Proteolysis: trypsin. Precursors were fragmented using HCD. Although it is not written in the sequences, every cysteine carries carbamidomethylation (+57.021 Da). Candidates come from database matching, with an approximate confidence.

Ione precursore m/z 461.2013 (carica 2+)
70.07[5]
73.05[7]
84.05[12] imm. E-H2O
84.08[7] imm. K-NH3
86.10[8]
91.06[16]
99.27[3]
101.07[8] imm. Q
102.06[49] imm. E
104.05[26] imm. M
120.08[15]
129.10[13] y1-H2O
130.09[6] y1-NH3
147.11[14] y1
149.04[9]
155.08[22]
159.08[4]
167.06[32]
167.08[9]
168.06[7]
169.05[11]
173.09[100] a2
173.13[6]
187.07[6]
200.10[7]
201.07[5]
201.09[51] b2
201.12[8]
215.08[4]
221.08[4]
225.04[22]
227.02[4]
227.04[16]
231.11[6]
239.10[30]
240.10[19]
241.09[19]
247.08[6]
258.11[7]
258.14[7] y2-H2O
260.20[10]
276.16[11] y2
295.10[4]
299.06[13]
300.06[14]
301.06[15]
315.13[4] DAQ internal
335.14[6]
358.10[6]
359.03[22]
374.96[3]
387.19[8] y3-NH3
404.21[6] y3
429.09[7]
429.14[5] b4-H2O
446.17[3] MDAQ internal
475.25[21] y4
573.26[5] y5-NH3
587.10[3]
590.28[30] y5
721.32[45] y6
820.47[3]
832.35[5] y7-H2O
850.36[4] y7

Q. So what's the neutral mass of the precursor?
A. 920.388 Da = 2 × (m/z − 1.00728).

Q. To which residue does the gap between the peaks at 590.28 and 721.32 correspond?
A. gap=131.04; residue=methionine (M); residue mass=131.04

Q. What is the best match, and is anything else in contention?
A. AEMDAQEK
Chance of being right: 90%

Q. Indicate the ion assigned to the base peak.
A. The peak at m/z 173.09 comes from a2, that is, the first 2 residues (AE), charge 1+, minus CO.

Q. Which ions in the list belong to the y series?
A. y1, y2, y3, y4, y5, y6 and y7.

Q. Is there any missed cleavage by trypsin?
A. Zero missed sites.